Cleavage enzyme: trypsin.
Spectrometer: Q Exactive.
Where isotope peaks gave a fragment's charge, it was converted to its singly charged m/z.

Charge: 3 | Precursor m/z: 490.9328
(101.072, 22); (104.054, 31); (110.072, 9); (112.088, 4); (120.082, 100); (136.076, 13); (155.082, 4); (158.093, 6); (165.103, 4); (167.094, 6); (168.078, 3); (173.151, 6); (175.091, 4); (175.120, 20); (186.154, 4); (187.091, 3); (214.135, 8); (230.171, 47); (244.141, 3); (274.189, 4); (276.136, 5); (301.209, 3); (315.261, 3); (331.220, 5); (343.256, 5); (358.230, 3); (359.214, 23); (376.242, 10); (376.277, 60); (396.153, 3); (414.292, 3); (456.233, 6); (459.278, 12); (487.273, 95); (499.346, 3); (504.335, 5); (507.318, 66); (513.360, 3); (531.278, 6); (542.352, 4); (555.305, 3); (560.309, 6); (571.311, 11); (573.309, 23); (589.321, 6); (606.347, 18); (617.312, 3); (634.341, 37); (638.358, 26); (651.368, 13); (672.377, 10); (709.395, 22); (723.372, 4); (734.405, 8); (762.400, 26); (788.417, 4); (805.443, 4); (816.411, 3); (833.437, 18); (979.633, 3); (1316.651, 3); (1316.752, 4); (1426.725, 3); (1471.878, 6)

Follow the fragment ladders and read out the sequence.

Precursor neutral mass is 1469.777 Da (m/z 490.9328, charge state 3+).

From a start of water plus a proton (19.018), the y ions read from the C-terminal end:
y1 376.277: +357.259 = K(+229.16)
y2 507.318: +131.041 = M
y3 638.358: +131.040 = M
y4 709.395: +71.037 = A
From the last y ion to the whole peptide (MH+): 761.39 = an unresolved gap

b ions in order from the N-terminus, measured from a proton (1.007):
b1 359.214: +358.207 = E with the terminal +229.16
b2 487.273: +128.059 = Q
b3 634.341: +147.068 = F
b4 762.400: +128.059 = Q
b5 833.437: +71.037 = A
Remainder from the last b ion to MH+ minus water: 619.34 = an unresolved gap

The assignment is [TMT6plex]-EQFQAMMK[TMT6plex], and calculation gives its mass as 1469.778 Da.

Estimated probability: 99%
Ion assignments: imm. Q 101.07, imm. M 104.05, imm. F 120.08, intact tag 230.17, internal QF 276.14, a_1 331.22, b_1 359.21, y_1 376.28, a_2 459.28, b_2 487.27, y_2 507.32, a_3 606.35, b_3-NH3 617.31, b_3 634.34, y_3 638.36, y_4 709.40, a_4 734.41, b_4 762.40, a_5 805.44, b_5-NH3 816.41, b_5 833.44